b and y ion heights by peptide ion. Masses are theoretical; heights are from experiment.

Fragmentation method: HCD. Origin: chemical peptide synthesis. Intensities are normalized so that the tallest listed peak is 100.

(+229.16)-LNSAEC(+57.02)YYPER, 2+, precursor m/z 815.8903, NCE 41
175.119, 100 (y1)
304.162, 7 (y2)
343.254, 34 (b1)
401.214, 36 (y3)
457.297, 22 (b2)
544.329, 34 (b3)
564.278, 15 (y4)
615.366, 32 (b4)
727.341, 11 (y5)
744.409, 63 (b5)
887.372, 20 (y6)
904.440, 47 (b6)
1067.503, 13 (b7)
1087.451, 7 (y8)
1174.483, 8 (y9)
1288.526, 13 (y10)

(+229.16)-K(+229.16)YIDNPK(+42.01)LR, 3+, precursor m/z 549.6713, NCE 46
175.119, 78 (y1)
288.203, 11 (y2)
294.218, 33 (b1^2)
375.749, 24 (b2^2)
432.291, 21 (b3^2)
458.309, 9 (y3)
489.805, 100 (b4^2)
546.826, 52 (b5^2)
555.361, 46 (y4)
587.428, 12 (b1)
595.353, 22 (b6^2)
669.404, 97 (y5)
750.491, 5 (b2)
784.431, 15 (y6)
897.515, 8 (y7)
978.602, 11 (b4)
1060.579, 13 (y8)
1092.645, 7 (b5)

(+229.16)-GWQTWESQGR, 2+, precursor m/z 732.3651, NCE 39
175.119, 95 (y1)
232.140, 20 (y2)
287.192, 70 (b1)
360.199, 15 (y3)
447.231, 100 (y4)
473.271, 57 (b2)
601.330, 85 (b3)
702.377, 79 (b4)
762.353, 35 (y6)
863.401, 46 (y7)
888.457, 53 (b5)
991.459, 15 (y8)
1017.499, 62 (b6)
1104.531, 22 (b7)

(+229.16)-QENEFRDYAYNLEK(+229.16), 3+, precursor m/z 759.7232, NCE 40
120.081, 25 (immonium F)
358.229, 34 (b1)
376.276, 100 (y1)
487.271, 29 (b2)
505.318, 55 (y2)
517.267, 8 (b6^2)
574.780, 19 (b7^2)
601.314, 24 (b3)
618.402, 28 (y3)
656.312, 5 (b8^2)
691.831, 11 (b9^2)
700.872, 6 (y9^2)
730.357, 63 (b4)
732.445, 27 (y4)
774.406, 17 (y10^2)
830.384, 33 (b11^2)
877.425, 24 (b5)
895.509, 28 (y5)
951.447, 9 (b13^2)
960.470, 10 (y13^2)
966.546, 17 (y6)
1129.609, 12 (y7)
1148.553, 10 (b7)
1244.636, 8 (y8)

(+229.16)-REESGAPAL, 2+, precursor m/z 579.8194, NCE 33
132.102, 5 (y1)
203.139, 5 (y2)
300.192, 75 (y3)
366.198, 3 (b4^2)
371.229, 4 (y4)
386.271, 2 (b1)
394.709, 7 (b5^2)
430.227, 42 (b6^2)
478.754, 64 (b7^2)
514.272, 100 (b8^2)
515.314, 3 (b2)
644.357, 4 (b3)
731.389, 1 (b4)
788.410, 7 (b5)
859.447, 68 (b6)
1027.537, 7 (b8)

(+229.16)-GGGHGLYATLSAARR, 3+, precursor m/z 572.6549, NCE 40
175.119, 72 (y1)
269.650, 42 (b4^2)
287.192, 2 (b1)
298.161, 100 (b5^2)
331.220, 3 (y2)
354.703, 28 (b6^2)
401.235, 13 (b3)
402.257, 2 (y3)
436.235, 14 (b7^2)
471.753, 4 (b8^2)
473.294, 6 (y4)
504.783, 3 (y9^2)
538.294, 7 (b4)
560.326, 7 (y5)
561.325, 3 (y10^2)
595.315, 13 (b5)
673.410, 4 (y6)
708.399, 4 (b6)
715.387, 3 (y14^2)
771.423, 7 (b14^2)
774.458, 4 (y7)
845.495, 4 (y8)
871.462, 3 (b7)

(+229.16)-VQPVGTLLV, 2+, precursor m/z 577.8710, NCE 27
118.086, 3 (y1)
231.170, 43 (y2)
329.239, 2 (b1)
344.254, 2 (y3)
457.297, 12 (b2)
653.418, 17 (b4)
698.445, 2 (y7)
710.440, 9 (b5)
811.488, 67 (b6)
924.572, 100 (b7)
1037.656, 7 (b8)